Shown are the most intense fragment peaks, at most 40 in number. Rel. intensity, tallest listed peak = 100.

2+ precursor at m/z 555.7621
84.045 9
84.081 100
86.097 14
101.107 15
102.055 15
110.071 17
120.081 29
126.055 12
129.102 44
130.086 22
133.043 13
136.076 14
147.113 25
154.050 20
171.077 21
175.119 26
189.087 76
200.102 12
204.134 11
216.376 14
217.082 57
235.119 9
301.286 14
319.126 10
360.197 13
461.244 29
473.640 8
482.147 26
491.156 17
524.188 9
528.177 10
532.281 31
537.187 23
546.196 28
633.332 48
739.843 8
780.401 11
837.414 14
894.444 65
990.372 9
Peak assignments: y1+ +R 175.119; y3+ +GQ 360.197; y4+ +T 461.244; y5+ +A 532.281; y6+ +T 633.332; y7+ +F 780.401; y8+ +G 837.414; y9+ +G 894.444; b2+ +SE 217.082; a2+ 189.087; immonium E-H2O 84.045; immonium E 102.055; immonium F 120.081
Plausible peptides: {"SEGGFTATGQR": "99%"}
Mods: none; Theoretical neutral mass: 1109.5102 Da; Precursor error: -0.5 ppm; Bond coverage: 8 of 10; Protein: Extracellular matrix protein 1 (ECM1, Q16610); Position in protein: 21-31; Species: Homo sapiens; Measured neutral mass: 1109.510 Da; Residues whose order the peaks leave open: S1-E2, G9-Q10

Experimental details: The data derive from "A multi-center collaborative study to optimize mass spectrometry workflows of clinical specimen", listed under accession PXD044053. Biological source: Homo sapiens. The digesting enzyme was trypsin. The method of fragmentation was HCD.